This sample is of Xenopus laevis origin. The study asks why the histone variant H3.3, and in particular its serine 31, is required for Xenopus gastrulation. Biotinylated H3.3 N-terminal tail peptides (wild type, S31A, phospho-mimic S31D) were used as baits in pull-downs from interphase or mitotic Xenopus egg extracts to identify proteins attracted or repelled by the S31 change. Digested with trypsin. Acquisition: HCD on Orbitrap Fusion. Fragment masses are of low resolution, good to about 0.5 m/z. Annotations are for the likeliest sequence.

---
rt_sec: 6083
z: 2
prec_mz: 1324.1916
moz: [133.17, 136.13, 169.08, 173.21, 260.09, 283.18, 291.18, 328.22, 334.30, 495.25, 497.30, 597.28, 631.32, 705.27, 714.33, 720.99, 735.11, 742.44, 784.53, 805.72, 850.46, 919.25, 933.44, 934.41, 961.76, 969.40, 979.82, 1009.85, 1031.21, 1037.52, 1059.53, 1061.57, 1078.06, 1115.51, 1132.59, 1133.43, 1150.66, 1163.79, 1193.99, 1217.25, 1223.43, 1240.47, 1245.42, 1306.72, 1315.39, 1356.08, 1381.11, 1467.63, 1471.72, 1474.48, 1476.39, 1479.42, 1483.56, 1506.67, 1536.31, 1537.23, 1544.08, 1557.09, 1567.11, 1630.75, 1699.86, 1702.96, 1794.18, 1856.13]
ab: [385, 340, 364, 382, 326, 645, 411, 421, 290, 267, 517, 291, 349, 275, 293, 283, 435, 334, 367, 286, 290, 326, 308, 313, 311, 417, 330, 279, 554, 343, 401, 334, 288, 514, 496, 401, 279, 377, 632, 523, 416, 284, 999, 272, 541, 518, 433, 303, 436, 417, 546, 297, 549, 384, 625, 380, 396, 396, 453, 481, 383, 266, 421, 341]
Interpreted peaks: 260.09 = y2, 933.44 = y9, 1132.59 = y11, 1245.42 = y12, 1471.72 = y14, 714.33 = b7-H2O, 1061.57 = y10 or b10, 1315.39 = prec-H2O²⁺, 1133.43 = y11 iso1
Candidate sequences:
1. MTLATDVTLDDLILAKDDLSGADIK	90%
Mods: none
Molecular formula: C114H195N27O42S
Calculated monoisotopic mass: 2646.3674 Da
Bond coverage: 5 of 24
Stretches of unproven order: M1-D11, A15-K16, D17-D23, I24-K25